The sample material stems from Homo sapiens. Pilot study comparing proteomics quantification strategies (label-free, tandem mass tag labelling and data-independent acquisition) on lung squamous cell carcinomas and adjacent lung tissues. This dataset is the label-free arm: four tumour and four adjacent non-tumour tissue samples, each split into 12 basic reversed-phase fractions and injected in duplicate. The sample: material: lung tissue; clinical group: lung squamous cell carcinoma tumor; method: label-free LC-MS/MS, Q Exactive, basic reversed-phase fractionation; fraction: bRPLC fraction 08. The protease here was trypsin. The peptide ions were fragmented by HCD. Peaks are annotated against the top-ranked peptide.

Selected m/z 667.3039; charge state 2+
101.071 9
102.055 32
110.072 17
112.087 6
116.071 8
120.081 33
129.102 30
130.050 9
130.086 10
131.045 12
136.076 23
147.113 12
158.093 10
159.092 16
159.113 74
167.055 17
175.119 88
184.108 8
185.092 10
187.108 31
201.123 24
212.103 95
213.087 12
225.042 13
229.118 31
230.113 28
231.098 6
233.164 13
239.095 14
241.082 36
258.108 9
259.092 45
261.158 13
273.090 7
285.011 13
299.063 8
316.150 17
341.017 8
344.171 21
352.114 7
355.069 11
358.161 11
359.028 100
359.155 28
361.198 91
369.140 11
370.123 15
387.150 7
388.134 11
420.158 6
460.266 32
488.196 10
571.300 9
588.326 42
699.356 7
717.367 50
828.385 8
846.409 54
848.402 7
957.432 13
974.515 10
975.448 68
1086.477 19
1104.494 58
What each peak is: 101.071 immonium Q | 102.055 immonium E | 112.087 immonium R-17 | 131.045 b1 | 158.093 y1-17 | 159.092 immonium W | 175.119 y1 | 201.123 int VE-28 | 212.103 b2-18 | 229.118 int VE | 230.113 b2 | 231.098 int EE-28 | 241.082 int EE-18 | 258.108 int EQ | 259.092 int EE | 344.171 y2-17 | 358.161 int VEE | 359.155 b3 | 361.198 y2 | 369.140 int EEQ-18 | 370.123 int EEE-18 | 387.150 int EEQ | 388.134 int EEE | 460.266 y3 | 488.196 b4 | 571.300 y4-17 | 588.326 y4 | 699.356 y5-18 | 717.367 y5 | 846.409 y6 | 957.432 y7-18 | 975.448 y7 | 1086.477 y8-18 | 1104.494 y8
Putative IDs:
  [+43.0058]-SVEEEEQVWR | very high
Elemental formula: C56H84N16O22
Cleavages seen: 9 of 9
Protein match: Ribosome-binding protein 1 (RRBP1, Q9P2E9)
Measured neutral mass: 1332.593 Da